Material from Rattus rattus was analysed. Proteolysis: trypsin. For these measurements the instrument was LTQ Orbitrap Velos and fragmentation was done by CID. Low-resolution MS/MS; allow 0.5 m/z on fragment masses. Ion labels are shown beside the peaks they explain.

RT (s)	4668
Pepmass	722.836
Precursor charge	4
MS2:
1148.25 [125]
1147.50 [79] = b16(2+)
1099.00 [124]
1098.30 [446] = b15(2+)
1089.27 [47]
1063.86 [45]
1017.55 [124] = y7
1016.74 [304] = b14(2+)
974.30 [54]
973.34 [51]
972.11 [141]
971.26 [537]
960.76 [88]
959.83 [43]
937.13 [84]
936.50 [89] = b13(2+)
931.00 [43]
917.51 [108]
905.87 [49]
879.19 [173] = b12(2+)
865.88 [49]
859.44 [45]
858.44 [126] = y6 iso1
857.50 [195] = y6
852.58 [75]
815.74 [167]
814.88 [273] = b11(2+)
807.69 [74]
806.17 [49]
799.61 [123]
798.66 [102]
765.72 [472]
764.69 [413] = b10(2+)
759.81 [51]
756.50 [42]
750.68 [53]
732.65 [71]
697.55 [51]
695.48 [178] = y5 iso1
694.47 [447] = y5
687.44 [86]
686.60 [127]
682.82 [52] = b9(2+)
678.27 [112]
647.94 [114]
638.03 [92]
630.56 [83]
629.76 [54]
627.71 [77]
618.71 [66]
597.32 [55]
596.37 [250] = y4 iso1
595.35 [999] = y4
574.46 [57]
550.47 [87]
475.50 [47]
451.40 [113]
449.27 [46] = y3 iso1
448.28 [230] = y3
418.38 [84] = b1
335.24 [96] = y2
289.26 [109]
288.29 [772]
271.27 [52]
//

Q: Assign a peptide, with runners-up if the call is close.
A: [+304.2054]-LAEEEFGHFYTQDC[+57.0215]YVFLC[+57.0215]R
Certainty: 99%

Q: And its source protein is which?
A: Protein flightless-1 homolog (Flii, Q5RKI5, Rattus norvegicus), residues 920 to 939.

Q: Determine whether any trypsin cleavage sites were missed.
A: No missed cleavages.

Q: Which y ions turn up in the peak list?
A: y2, y3, y4, y5, y6 and y7.